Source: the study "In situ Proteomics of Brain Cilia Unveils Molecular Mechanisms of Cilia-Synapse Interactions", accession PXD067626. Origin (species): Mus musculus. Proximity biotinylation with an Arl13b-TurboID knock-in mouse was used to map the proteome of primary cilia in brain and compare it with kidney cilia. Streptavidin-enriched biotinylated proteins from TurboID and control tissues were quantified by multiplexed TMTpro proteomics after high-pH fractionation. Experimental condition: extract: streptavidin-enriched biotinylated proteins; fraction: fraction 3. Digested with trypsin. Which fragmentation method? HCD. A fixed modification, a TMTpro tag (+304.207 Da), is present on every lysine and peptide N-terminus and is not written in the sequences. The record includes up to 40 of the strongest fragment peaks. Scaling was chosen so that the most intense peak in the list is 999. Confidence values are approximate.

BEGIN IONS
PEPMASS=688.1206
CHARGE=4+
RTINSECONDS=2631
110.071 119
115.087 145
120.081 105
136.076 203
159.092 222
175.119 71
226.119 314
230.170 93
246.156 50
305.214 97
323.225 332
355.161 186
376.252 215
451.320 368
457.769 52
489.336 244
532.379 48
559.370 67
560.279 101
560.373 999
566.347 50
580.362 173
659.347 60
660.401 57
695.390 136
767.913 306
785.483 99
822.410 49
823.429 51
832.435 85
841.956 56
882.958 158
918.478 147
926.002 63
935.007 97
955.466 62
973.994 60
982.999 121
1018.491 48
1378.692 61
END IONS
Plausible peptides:
- ALAPQEATEPVRDVSWDEK - 99%
Theoretical neutral mass: 2748.4580 Da
Mass error: -1.7 ppm
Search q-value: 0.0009
Observed mass: 2748.453 Da
Specificity: one end was not made by the enzyme
Residues the ladder does not order: P4-Q5, P10-D13, V14-S15
What each peak is: 159.092 is immonium W | 226.119 is internal-PQ | 305.214 is whole tag | 355.161 is internal-PQE | 376.252 is b1 | 451.320 is y1 | 489.336 is b2 | 532.379 is a3 | 560.373 is b3 | 580.362 is y2 | 695.390 is y3 | 767.913 is y10++ | 785.483 is b5 | 823.429 is y11-H2O++ | 832.435 is y11++ | 841.956 is b13++ | 882.958 is y12++ | 918.478 is y13++ | 926.002 is b15-H2O++ | 935.007 is b15++ | 973.994 is y14-H2O++ | 982.999 is y14++